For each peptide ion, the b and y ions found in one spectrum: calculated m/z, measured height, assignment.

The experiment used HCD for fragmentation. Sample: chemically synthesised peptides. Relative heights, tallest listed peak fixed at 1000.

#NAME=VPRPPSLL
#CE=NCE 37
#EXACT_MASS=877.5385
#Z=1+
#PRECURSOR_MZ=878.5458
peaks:
197.1284 = 46 [b2]
353.2296 = 536 [b3]
429.2708 = 172 [y4]
526.3235 = 1000 [y5]
682.4246 = 65 [y6]
747.4512 = 83 [b7]
779.4774 = 64 [y7]

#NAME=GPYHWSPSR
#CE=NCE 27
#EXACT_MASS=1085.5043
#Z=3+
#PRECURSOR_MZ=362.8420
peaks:
155.0815 = 326 [b2]
175.1190 = 772 [y1]
180.1055 = 183 [y3(2+)]
262.1510 = 122 [y2]
321.1452 = 25 [b5(2+)]
359.2037 = 1000 [y3]
385.1906 = 310 [y6(2+)]
446.2358 = 524 [y4]
466.7223 = 278 [y7(2+)]
515.2487 = 34 [y8(2+)]
632.3151 = 826 [y5]
641.2831 = 24 [b5]
769.3740 = 27 [y6]

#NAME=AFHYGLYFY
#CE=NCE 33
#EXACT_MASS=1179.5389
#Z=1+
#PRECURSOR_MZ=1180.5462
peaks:
329.1496 = 29 [y2]
356.1717 = 1000 [b3]
519.2350 = 184 [b4]
576.2565 = 464 [b5]
689.3406 = 406 [b6]
852.4039 = 229 [b7]
962.4407 = 101 [y7]
999.4723 = 62 [b8]

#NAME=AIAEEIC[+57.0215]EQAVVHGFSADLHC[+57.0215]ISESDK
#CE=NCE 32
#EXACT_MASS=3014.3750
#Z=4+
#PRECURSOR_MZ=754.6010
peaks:
147.1128 = 249 [y1]
185.1284 = 1000 [b2]
256.1656 = 304 [b3]
262.1397 = 31 [y2]
349.1718 = 143 [y3]
385.2082 = 117 [b4]
478.2144 = 58 [y4]
488.2137 = 258 [y8(2+)]
514.2507 = 177 [b5]
544.7557 = 295 [y9(2+)]
565.2464 = 263 [y5]
602.2692 = 33 [y10(2+)]
678.3304 = 141 [y6]
783.3486 = 308 [y14(2+)]
797.0231 = 362 [y21(3+)]
834.7178 = 164 [y22(3+)]
838.3611 = 465 [y7]
851.8781 = 513 [y15(2+)]
901.4124 = 371 [y16(2+)]
950.9465 = 199 [y17(2+)]
975.4200 = 184 [y8]
986.4651 = 269 [y18(2+)]
1050.4944 = 119 [y19(2+)]
1088.5040 = 130 [y9]
1115.0156 = 259 [y20(2+)]
1115.5038 = 329 [b10]
1195.0310 = 379 [y21(2+)]
1251.5730 = 103 [y22(2+)]
1361.6002 = 60 [y12]
1565.6901 = 125 [y14]

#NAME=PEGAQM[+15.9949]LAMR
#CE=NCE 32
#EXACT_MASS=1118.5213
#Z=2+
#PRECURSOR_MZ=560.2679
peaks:
175.1190 = 306 [y1]
227.1026 = 657 [b2]
284.1241 = 321 [b3]
306.1594 = 149 [y2]
355.1612 = 167 [b4]
377.1966 = 232 [y3]
383.1909 = 40 [y6(2+)]
418.7095 = 18 [y7(2+)]
447.2202 = 19 [y8(2+)]
483.2198 = 65 [b5]
490.2806 = 198 [y4]
630.2552 = 25 [b6]
637.3160 = 205 [y5]
743.3392 = 16 [b7]
765.3746 = 211 [y6]
814.3763 = 16 [b8]
836.4117 = 113 [y7]
893.4332 = 1000 [y8]
1022.4758 = 497 [y9]

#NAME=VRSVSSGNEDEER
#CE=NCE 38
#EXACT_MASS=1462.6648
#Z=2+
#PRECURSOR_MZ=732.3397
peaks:
175.1190 = 842 [y1]
256.1768 = 189 [b2]
304.1616 = 875 [y2]
343.2088 = 96 [b3]
433.2041 = 750 [y3]
442.2773 = 110 [b4]
529.3093 = 82 [b5]
548.2311 = 182 [y4]
616.3413 = 62 [b6]
673.3628 = 105 [b7]
677.2737 = 69 [y5]
682.8055 = 71 [y12(2+)]
787.4057 = 147 [b8]
848.3381 = 154 [y7]
916.4483 = 206 [b9]
935.3701 = 176 [y8]
1022.4021 = 563 [y9]
1031.4752 = 1000 [b10]
1121.4706 = 161 [y10]
1160.5178 = 383 [b11]
1208.5026 = 635 [y11]
1289.5604 = 218 [b12]

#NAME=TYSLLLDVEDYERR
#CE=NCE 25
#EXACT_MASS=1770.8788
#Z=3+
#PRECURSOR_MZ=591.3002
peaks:
166.1137 = 5 [y2(2+)]
175.1190 = 5 [y1]
265.1183 = 125 [b2]
312.1666 = 5 [y4(2+)]
331.2201 = 13 [y2]
352.1503 = 28 [b3]
369.6801 = 3 [y5(2+)]
434.2014 = 1 [y6(2+)]
460.2627 = 1 [y3]
465.2344 = 5 [b4]
483.7356 = 33 [y7(2+)]
541.2491 = 32 [y8(2+)]
578.3184 = 4 [b5]
597.7911 = 110 [y9(2+)]
623.3260 = 12 [y4]
654.3331 = 157 [y10(2+)]
691.4025 = 1 [b6]
710.8752 = 109 [y11(2+)]
738.3529 = 2 [y5]
754.3912 = 1000 [y12(2+)]
835.9229 = 44 [y13(2+)]
966.4639 = 1 [y7]

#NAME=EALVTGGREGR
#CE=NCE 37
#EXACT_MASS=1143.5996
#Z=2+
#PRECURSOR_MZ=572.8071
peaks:
175.1190 = 258 [y1]
201.0870 = 1000 [b2]
232.1404 = 517 [y2]
287.6564 = 18 [y5(2+)]
314.1711 = 583 [b3]
316.1672 = 79 [y6(2+)]
361.1830 = 110 [y3]
366.6910 = 106 [y7(2+)]
413.2395 = 59 [b4]
416.2252 = 195 [y8(2+)]
472.7672 = 307 [y9(2+)]
508.2858 = 528 [y10(2+)]
517.2841 = 27 [y4]
574.3056 = 20 [y5]
631.3270 = 187 [y6]
732.3748 = 537 [y7]
784.4312 = 82 [b8]
831.4431 = 269 [y8]
913.4738 = 168 [b9]
944.5272 = 36 [y9]
970.4952 = 143 [b10]

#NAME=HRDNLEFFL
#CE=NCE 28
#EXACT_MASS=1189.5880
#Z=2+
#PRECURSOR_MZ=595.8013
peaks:
132.1019 = 60 [y1]
262.1222 = 7 [b4(2+)]
279.1703 = 335 [y2]
294.1673 = 23 [b2]
318.6642 = 42 [b5(2+)]
383.1855 = 462 [b6(2+)]
409.1942 = 13 [b3]
426.2387 = 31 [y3]
456.7198 = 1000 [b7(2+)]
523.2372 = 32 [b4]
530.2540 = 392 [b8(2+)]
636.3212 = 77 [b5]
765.3638 = 567 [b6]
912.4323 = 770 [b7]
1053.5364 = 15 [y8]
1059.5006 = 120 [b8]